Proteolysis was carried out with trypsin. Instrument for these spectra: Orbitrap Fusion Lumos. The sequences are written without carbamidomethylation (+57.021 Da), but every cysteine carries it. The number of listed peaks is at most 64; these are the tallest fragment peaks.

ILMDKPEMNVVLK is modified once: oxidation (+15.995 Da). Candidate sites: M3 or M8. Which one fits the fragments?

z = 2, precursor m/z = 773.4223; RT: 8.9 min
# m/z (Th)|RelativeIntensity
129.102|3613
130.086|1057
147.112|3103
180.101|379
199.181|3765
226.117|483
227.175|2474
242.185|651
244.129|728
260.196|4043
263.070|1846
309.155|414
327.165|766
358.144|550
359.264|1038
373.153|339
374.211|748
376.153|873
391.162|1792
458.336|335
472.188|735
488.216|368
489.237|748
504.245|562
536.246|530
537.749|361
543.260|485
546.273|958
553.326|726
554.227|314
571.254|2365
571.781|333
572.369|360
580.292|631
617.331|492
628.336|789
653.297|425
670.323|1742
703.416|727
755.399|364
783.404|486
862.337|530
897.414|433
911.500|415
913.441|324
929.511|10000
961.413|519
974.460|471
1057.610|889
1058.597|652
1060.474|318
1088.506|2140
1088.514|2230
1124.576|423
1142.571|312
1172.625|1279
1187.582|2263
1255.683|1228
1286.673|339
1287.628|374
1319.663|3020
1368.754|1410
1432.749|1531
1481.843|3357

Looking at y8 at 929.511, y9 at 1057.610 and y10 at 1172.625, the match is with M3, not with M8. Assigned site M3: ILM(+15.99)DKPEMNVVLK.

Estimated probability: 99%
Ion assignments: 129.102 y1-H2O | 130.086 y1-NH3 | 147.112 y1 | 199.181 a2 | 227.175 b2 | 242.185 y2-H2O | 244.129 int(DK) | 260.196 y2 | 263.070 int(M(+15.99)D) | 358.144 int(PEM) | 359.264 y3 | 374.211 b3 | 376.153 int(LM(+15.99)D) | 391.162 int(M(+15.99)DK) | 458.336 y4 | 472.188 int(PEMN) | 488.216 int(M(+15.99)DKP) | 489.237 b4 | 504.245 int(LM(+15.99)DK) | 536.246 b9-NH3²⁺ | 571.254 int(PEMNV) | 572.369 y5 | 617.331 b5 | 670.323 int(PEMNVV) | 703.416 y6 | 911.500 y8-H2O | 929.511 y8 | 974.460 b8 | 1057.610 y9 | 1088.514 b9 | 1172.625 y10 | 1187.582 b10 | 1319.663 y11 | 1368.754 y12-CH4SO | 1432.749 y12